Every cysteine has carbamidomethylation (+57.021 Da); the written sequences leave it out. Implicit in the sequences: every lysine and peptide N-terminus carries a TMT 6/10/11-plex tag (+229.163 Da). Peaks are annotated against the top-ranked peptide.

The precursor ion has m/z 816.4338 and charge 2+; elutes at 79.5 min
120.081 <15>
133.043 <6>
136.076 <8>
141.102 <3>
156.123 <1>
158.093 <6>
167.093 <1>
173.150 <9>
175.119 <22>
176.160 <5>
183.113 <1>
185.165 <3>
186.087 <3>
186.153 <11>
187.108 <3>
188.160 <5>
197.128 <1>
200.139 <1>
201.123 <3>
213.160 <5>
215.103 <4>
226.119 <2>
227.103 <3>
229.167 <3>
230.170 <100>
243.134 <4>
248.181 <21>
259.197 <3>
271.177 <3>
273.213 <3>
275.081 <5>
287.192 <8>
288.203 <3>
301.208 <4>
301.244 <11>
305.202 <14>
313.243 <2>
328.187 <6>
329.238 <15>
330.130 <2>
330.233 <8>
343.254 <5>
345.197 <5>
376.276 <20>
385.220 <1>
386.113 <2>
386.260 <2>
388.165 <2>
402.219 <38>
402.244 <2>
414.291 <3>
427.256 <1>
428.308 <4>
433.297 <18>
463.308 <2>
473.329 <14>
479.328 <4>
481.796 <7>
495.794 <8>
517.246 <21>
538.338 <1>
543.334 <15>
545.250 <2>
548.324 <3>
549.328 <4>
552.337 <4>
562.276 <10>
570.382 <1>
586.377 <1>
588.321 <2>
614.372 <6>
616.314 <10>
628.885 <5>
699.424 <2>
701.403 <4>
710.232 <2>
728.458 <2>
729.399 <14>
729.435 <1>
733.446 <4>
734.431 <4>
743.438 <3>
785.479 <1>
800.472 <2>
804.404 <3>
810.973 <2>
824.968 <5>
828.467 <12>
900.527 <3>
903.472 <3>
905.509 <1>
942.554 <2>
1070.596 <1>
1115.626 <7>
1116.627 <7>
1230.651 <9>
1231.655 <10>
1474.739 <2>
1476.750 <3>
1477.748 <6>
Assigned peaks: y1 = 175.12 | y2 = 288.20 | y3 = 402.24 | y4 = 562.28 | y6 = 804.40 | y7 = 903.47 | y9 = 1115.63 | y10 = 1230.65 | b1 = 287.19 | b2 = 402.22 | b3 = 517.25 | b4 = 616.31 | b5 = 729.40 | b6 = 828.47 | b8 = 1070.60 | y1-17 = 158.09 | y2-17 = 271.18 | y3-17 = 385.22 | y4-17 = 545.25 | a1 = 259.20 | a4 = 588.32 | a5 = 701.40 | a6 = 800.47 | internal-DVL = 328.19 | internal-N[+0.9840]DV = 330.13 | internal-CNL = 388.17 | internal-DVLV = 427.26 | imm. C(cam) = 133.04 | whole tag = 230.17 | y9 13C = 1116.63 | y10 13C = 1231.66
Best hit: GN[+0.9840]DVLVIECNLR, probability 99%
Formula: C66[13C]4H119N18[15N]O23S | Calculated monoisotopic mass: 1630.8551 Da | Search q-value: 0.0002 | Protein's organism: Mus musculus | Neutral mass: 1630.853 Da | Order taken from the database: I7-E8

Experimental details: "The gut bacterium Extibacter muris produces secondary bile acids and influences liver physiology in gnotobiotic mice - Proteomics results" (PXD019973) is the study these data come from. organism=Mus musculus. Conditions of this sample: material: liver. The enzyme used for digestion was trypsin. Mass spectrometer: Q Exactive HF.